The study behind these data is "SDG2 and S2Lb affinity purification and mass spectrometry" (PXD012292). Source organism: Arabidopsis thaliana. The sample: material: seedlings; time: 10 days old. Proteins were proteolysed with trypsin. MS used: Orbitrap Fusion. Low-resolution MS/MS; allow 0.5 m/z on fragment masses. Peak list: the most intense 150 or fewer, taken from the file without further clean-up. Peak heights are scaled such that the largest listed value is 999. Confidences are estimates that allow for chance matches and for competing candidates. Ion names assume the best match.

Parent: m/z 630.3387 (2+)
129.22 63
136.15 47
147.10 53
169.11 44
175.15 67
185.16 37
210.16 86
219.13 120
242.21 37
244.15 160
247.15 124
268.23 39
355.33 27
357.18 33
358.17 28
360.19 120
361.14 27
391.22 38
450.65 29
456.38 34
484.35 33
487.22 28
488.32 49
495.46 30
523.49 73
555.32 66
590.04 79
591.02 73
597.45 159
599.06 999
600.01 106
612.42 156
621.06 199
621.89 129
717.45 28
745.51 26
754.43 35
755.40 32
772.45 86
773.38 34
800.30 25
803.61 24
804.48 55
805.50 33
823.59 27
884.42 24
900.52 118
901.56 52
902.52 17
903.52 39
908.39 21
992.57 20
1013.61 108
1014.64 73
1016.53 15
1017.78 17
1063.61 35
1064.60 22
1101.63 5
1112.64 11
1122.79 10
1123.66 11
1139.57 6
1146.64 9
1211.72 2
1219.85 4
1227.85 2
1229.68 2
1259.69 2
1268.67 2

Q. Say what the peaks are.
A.
mz,ion
147.10,y1
244.15,y2
487.22,y4
772.45,y7
900.52,y8
1013.61,y9
247.15,b2
360.19,b3
488.32,b4
902.52,b8
1016.53,b9
129.22,y1-H2O
754.43,y7-H2O
884.42,b8-H2O
219.13,a2
745.51,a7
361.14,b3 isotope
901.56,y8 isotope
1014.64,y9 isotope

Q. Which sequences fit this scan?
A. M(+15.99)VIQVVSENPK
Estimated probability: 0.99